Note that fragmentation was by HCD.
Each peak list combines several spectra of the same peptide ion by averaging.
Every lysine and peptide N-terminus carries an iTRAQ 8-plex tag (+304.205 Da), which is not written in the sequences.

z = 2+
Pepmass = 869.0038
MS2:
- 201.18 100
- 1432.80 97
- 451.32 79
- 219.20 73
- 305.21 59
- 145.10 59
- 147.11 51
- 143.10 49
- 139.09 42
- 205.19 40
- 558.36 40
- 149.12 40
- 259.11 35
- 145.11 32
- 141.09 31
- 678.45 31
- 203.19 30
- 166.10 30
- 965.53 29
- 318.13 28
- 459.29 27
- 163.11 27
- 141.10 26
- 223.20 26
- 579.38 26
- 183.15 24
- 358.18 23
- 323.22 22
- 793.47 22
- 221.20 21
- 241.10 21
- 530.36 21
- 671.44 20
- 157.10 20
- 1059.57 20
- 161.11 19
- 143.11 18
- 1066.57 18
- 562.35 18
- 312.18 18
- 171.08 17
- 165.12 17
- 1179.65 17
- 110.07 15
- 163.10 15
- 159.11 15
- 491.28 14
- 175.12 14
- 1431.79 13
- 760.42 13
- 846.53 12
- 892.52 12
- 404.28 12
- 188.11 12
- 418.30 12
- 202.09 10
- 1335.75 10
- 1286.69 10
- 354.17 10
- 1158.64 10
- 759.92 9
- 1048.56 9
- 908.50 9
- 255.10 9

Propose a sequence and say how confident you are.
PGVITGDDVQK
Confidence: 99%

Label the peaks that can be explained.
305.21 tag ion
451.32 y1
459.29 b2
530.36 a3
558.36 b3
562.35 y2-NH3
579.38 y2
671.44 b4
678.45 y3
793.47 y4
908.50 y5
965.53 y6
1048.56 y7-H2O
1059.57 b8
1066.57 y7
1158.64 b9
1179.65 y8
1286.69 b10
1335.75 y10

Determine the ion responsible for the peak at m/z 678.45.
The ion at m/z 678.45 is y3, corresponding to the last 3 residues (VQK), charge 1+.